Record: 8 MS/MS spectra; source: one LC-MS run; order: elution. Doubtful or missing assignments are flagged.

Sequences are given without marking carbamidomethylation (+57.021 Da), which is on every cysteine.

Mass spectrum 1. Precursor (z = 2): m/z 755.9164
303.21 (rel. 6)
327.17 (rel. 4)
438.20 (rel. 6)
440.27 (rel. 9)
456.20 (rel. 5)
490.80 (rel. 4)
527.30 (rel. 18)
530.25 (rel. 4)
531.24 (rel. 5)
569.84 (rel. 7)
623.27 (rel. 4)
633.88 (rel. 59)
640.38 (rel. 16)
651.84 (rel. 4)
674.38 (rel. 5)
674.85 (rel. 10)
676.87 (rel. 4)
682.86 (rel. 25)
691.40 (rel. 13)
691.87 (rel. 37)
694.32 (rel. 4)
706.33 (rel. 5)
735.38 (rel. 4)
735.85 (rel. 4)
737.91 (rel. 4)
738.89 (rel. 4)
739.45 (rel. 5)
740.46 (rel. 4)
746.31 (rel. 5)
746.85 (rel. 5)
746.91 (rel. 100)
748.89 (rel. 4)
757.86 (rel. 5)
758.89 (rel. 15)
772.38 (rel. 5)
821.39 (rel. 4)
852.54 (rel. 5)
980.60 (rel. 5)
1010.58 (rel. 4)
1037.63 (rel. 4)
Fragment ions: y2 = 303.21, y3 = 440.27, y4 = 527.30, y5 = 640.38, y6 = 739.45, y7 = 852.54, y8 = 980.60, y8 2+ = 490.80, y9 = 1037.63, y10 2+ = 569.84, y11 2+ = 633.88, y12 2+ = 691.40, b5 = 531.24, b7 = 772.38, b12 2+ = 682.86, b4-H2O = 456.20, p-H2O 2+ = 746.91
Peptide: EDKTGQLVLSHRK, 0.99
Elemental formula: C64H111N21O21; Bonds covered: 12 of 12

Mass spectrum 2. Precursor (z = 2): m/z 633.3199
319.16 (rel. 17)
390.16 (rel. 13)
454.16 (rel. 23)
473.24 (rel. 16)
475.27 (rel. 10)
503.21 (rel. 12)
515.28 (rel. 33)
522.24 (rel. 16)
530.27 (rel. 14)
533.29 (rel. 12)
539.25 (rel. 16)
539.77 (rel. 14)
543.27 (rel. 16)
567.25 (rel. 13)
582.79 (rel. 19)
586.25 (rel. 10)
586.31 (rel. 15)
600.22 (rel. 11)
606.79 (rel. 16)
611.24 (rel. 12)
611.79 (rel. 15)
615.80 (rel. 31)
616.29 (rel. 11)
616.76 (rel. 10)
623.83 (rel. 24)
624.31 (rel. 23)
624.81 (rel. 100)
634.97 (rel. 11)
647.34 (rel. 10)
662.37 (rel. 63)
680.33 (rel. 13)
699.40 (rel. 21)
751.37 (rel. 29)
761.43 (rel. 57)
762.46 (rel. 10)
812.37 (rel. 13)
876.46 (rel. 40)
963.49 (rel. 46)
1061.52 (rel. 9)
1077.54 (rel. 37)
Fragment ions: y3 = 319.16, y5 = 515.28, y6 = 586.31, y7 = 699.40, y9 2+ = 475.27, b4 = 454.16, b5 = 567.25, b6 = 680.33, b7 = 751.37, a5 = 539.25, p-NH3 2+ = 624.81
Peptide: NSDHILAPVDGK, 0.90
Elemental formula: C54H88N16O19; Bonds covered: 6 of 11

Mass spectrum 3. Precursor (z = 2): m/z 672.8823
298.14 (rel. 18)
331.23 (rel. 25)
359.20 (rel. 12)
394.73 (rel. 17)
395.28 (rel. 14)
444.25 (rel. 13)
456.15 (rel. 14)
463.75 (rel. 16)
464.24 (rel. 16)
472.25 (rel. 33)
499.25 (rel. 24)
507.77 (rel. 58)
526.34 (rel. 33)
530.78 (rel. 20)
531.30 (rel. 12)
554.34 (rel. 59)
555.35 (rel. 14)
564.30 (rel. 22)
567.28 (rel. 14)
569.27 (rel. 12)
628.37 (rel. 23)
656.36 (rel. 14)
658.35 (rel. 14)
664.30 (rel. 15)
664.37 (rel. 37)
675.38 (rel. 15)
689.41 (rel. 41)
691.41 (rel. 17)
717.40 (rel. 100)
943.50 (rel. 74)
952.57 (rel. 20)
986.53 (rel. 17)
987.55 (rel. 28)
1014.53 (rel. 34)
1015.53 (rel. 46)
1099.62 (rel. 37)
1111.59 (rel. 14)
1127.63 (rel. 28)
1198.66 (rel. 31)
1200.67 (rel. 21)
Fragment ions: y3 = 331.23, y5 = 531.30, y6 = 628.37, b5 = 554.34, b6 = 717.40, b6 2+ = 359.20, b8 = 943.50, b8 2+ = 472.25, b9 = 1014.53, b9 2+ = 507.77, b10 = 1127.63, b10 2+ = 564.30, b11 = 1198.66, b8-NH3 2+ = 463.75, b9-NH3 2+ = 499.25, a5 = 526.34, a10 = 1099.62, p-NH3 2+ = 664.37
Peptide: RIGLNYPEAIAK, 0.99
Elemental formula: C61H101N17O17; Bonds covered: 7 of 11

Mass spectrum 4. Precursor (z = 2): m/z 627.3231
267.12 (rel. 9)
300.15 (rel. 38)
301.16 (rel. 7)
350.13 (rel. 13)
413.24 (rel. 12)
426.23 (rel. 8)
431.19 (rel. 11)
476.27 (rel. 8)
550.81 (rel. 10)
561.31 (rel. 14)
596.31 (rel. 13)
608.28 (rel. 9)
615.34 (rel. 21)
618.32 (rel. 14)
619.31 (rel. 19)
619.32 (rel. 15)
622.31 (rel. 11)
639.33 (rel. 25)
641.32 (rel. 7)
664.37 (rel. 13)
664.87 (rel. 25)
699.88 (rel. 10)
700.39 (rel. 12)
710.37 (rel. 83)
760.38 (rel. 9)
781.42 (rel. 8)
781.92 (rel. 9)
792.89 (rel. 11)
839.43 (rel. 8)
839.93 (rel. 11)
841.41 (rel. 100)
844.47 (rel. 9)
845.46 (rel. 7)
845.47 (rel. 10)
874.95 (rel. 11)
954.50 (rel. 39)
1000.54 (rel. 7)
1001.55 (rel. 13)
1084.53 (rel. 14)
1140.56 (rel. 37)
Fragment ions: y4 = 476.27, y5 = 639.33, y6 = 710.37, y7 = 841.41, y8 = 954.50, y10 = 1140.56, b3 = 300.15, b4 = 413.24, y5-NH3 = 622.31, p-H2O 2+ = 618.32, int GEIM = 431.19
Peptide: IGEIMAYELSK, 0.99
Elemental formula: C56H92N12O18S; Bonds covered: 6 of 10

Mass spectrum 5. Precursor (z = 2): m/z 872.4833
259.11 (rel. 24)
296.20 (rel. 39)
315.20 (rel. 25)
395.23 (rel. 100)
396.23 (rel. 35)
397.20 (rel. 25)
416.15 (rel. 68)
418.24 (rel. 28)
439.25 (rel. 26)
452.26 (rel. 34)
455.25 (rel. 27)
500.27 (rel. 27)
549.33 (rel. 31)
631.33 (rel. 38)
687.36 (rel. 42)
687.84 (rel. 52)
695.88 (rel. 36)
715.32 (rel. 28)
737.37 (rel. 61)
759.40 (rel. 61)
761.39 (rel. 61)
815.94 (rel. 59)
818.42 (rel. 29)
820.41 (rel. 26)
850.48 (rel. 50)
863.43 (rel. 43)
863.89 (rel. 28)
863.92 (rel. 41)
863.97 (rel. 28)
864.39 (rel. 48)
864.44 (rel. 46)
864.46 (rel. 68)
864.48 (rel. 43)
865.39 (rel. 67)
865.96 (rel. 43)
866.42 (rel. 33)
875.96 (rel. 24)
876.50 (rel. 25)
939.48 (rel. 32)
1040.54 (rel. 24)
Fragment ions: y3 = 395.23, y12 2+ = 759.40, y13 2+ = 815.94, b7 = 939.48, b4-H2O = 439.25, p-NH3 2+ = 863.97
Peptide: LIETYYRPTLVFTK, 0.90
Elemental formula: C84H130N18O22; Bonds covered: 4 of 13

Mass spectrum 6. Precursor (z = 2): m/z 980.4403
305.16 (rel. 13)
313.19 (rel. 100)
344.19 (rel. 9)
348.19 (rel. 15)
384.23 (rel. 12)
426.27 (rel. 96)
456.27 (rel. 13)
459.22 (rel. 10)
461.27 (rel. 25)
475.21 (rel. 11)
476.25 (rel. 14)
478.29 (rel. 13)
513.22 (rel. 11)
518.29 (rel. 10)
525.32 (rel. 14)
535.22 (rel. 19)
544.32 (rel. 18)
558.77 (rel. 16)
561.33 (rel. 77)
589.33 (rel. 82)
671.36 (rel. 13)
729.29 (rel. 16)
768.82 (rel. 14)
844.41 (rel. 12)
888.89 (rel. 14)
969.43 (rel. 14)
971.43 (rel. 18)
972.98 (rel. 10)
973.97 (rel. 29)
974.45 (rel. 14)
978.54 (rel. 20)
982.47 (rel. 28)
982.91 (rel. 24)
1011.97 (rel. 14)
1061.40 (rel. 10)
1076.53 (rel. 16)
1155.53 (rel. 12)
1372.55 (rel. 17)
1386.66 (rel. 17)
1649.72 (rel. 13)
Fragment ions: b3 = 313.19, b4 = 426.27, b5 = 589.33, p-H2O 2+ = 971.43
Peptide: ALQLYPDVNSMMDGDYK, 0.60

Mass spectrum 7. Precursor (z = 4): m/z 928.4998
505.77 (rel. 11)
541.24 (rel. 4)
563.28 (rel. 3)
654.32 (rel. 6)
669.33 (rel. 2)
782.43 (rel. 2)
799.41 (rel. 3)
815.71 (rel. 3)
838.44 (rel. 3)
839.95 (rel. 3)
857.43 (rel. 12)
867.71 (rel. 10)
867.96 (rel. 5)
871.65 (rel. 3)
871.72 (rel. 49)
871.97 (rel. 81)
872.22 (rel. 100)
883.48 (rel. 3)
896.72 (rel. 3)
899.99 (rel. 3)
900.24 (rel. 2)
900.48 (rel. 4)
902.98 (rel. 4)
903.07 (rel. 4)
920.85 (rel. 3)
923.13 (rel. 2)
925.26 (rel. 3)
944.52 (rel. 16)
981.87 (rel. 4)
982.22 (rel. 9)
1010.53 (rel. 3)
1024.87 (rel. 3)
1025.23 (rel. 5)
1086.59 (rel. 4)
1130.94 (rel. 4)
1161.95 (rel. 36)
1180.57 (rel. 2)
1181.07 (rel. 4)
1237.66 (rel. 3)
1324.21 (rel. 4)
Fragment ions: y9 = 1010.53, y9 2+ = 505.77, y10 2+ = 563.28, y26 3+ = 981.87, y28 3+ = 1086.59, y30 3+ = 1161.95, y30 4+ = 871.72, y31 4+ = 899.99, p 3+ = 1237.66, y30 4+ M+1 = 871.97, y30 4+ M+2 = 872.22, y31 4+ M+1 = 900.24, y31 4+ M+2 = 900.48
Peptide: NIPEWQIAIELQNKFPDLPLIIDPSHITGDRK, 0.60

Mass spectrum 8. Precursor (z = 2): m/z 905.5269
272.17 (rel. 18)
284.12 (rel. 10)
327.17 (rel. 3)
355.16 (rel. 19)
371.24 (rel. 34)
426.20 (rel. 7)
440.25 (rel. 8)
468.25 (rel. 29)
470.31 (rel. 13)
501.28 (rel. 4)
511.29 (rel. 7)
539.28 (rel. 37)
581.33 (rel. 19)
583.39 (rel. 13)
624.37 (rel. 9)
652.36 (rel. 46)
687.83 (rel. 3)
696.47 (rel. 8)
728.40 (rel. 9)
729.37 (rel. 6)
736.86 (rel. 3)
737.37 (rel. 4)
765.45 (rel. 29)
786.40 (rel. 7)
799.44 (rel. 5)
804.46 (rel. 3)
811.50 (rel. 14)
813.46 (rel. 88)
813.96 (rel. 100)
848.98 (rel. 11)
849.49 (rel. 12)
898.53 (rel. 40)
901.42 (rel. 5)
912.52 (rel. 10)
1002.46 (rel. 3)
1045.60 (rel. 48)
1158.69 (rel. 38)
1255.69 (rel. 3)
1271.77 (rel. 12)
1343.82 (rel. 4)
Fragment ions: y2 = 272.17, y3 = 371.24, y4 = 470.31, y5 = 583.39, y6 = 696.47, y7 = 811.50, y8 = 898.53, y9 = 1045.60, y10 = 1158.69, y11 = 1271.77, y15 2+ = 813.46, y16 2+ = 848.98, b5 = 468.25, b6 = 539.28, b7 = 652.36, b8 = 765.45, b9 = 912.52, y15-H2O 2+ = 804.46, a5 = 440.25, a6 = 511.29, a7 = 624.37, int APD = 284.12, int APDA = 355.16, int PDAAIL = 581.33, y15 2+ M+1 = 813.96, y16 2+ M+1 = 849.49
Peptide: IAPDAAILFSDILVVPR, 0.99
Elemental formula: C85H140N20O23; Bonds covered: 13 of 16; Protein match: Uroporphyrinogen decarboxylase (hemE, A0AAC9D139)

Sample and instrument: The sample was obtained from Flavobacterium sp. F52. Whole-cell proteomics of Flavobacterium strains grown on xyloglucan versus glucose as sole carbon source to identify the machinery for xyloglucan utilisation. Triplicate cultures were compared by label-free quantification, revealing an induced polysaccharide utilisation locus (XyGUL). Cultures harvested at mid-late growth, lysed by boiling in LDS buffer, single SDS-PAGE gel band excised, reduced/alkylated, trypsin digested; nanoLC-ESI-MS/MS on Orbitrap Fusion, 60 min gradient, 25 cm column; MaxQuant LFQ. Conditions of this sample: material: whole cells; medium: minimal A medium with glucose. The proteins were cleaved with trypsin. Instrument of acquisition: Orbitrap Fusion.